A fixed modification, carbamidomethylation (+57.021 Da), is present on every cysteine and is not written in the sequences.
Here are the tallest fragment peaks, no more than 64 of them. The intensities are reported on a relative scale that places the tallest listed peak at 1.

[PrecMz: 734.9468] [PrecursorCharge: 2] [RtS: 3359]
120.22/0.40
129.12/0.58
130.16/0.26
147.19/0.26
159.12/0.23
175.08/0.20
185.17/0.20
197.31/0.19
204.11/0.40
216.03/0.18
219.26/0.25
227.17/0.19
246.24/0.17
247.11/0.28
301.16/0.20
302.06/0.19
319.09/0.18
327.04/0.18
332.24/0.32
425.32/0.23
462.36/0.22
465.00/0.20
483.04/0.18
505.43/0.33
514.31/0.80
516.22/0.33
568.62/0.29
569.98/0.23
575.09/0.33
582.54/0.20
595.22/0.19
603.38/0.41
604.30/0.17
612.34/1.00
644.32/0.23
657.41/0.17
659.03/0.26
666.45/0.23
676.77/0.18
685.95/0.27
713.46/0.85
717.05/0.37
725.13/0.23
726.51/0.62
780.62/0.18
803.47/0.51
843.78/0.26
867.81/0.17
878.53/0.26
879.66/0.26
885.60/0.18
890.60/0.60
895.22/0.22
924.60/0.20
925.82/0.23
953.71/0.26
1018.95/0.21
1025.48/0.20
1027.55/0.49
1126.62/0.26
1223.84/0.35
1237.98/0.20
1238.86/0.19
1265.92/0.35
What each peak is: y1 = 147.19 | y2 = 204.11 | y4 = 332.24 | y6 = 516.22 | y7 = 603.38 | y9 = 803.47 | b3 = 327.04 | b6 = 666.45 | b9 = 953.71 | b13 = 1265.92 | b2-NH3 = 197.31 | a1 = 129.12 | y7+i = 604.30
Potential peptides:
1. RGLILILSSPSGAGK (99%)
Formula: C65H117N19O19
Monoisotopic mass: 1467.8773 Da
Precursor error: +1.2 ppm
Share of listed intensity explained: 22%
Backbone bonds with an ion: 7 of 14
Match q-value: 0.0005
Source protein: Guanylate kinase (gmk, A0A1S1P5K1)
Position in protein: 15-29
Neutral mass: 1467.879 Da

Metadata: The sample was obtained from Methylorubrum extorquens PA1. Recorded for this sample: strain: PA1; material: bacterial cells. The proteins were cleaved with trypsin. MS instrument: Orbitrap Fusion | fragmentation: HCD. Expect fragment mass errors of up to 0.5 m/z.